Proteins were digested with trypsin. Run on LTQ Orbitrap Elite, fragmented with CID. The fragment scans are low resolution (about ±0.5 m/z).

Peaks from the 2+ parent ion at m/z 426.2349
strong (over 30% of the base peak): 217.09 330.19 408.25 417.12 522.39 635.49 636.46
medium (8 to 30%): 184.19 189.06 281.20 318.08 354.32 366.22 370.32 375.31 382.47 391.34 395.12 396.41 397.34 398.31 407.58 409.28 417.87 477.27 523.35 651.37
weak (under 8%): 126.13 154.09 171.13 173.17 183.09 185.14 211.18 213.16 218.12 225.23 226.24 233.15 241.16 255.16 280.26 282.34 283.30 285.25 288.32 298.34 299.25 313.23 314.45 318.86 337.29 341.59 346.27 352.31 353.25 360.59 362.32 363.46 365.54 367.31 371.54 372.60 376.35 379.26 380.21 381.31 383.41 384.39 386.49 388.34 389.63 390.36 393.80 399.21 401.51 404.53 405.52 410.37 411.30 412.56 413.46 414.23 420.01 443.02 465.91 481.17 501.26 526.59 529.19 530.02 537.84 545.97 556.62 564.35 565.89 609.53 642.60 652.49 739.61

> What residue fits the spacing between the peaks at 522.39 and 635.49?
Difference 113.10, in line with leucine or isoleucine (L/I) (residue mass 113.08).

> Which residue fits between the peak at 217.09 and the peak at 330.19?
Taking the difference yields 113.10, in agreement with leucine or isoleucine (L/I), residue mass 113.08.

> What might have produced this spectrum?
SELFSLR [0.95]

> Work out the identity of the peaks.
288.32 is y2, 375.31 is y3, 522.39 is y4, 635.49 is y5, 217.09 is b2, 330.19 is b3, 477.27 is b4, 564.35 is b5, 189.06 is a2, 417.12 is prec-H2O++, 376.35 is y3 M+1, 523.35 is y4 M+1, 636.46 is y5 M+1

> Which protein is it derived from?
Large ribosomal subunit protein uL29 (rpmC, Q18CG9), residues 23 to 29.

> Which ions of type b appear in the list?
b2, b3, b4 and b5.

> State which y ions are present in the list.
y2, y3, y4 and y5.